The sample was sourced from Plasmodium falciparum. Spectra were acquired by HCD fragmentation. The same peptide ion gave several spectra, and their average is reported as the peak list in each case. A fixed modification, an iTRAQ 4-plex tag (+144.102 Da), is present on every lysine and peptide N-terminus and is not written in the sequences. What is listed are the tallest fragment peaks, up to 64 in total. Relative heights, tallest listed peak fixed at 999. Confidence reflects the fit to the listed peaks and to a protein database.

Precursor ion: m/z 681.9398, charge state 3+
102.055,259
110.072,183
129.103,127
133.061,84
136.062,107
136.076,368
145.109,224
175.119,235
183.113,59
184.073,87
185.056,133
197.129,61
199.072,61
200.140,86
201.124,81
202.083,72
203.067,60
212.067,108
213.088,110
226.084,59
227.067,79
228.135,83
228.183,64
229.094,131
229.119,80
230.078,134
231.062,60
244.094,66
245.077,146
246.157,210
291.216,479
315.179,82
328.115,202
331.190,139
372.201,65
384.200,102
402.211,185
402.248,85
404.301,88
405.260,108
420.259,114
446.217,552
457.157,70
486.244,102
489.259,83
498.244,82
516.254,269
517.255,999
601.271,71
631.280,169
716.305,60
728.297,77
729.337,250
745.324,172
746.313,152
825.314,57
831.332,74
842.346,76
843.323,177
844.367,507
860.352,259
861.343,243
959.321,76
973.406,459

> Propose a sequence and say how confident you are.
WDAPDDELDNDNSS[Phospho]AR (probable) / WDAPDDELDNDNS[Phospho]SAR (unlikely)
Same sequence; the site is what is uncertain.

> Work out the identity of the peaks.
175.12 is y1+, 246.16 is y2+, 331.19 is b1+, 446.22 is b2+, 517.26 is b3+, 729.34 is b5+, 844.37 is b6+, 973.41 is b7+, 315.18 is y3-H3PO4+, 402.21 is y4-H3PO4+, 516.25 is y5-H3PO4+, 631.28 is y6-H3PO4+, 745.32 is y7-H3PO4+, 860.35 is y8-H3PO4+, 489.26 is a3+, 184.07 is internal NS-H2O, 201.12 is internal LD-CO, 202.08 is internal NS, 203.07 is internal DD-CO, 213.09 is internal PD, 227.07 is internal DE-H2O, 229.12 is internal LD, 230.08 is internal DN, 231.06 is internal DD, 245.08 is internal DE, 328.12 is internal PDD, 457.16 is internal PDDE, 102.06 is Imm-E, 145.11 is tag ion, 861.34 is y8-H3PO4+ isotope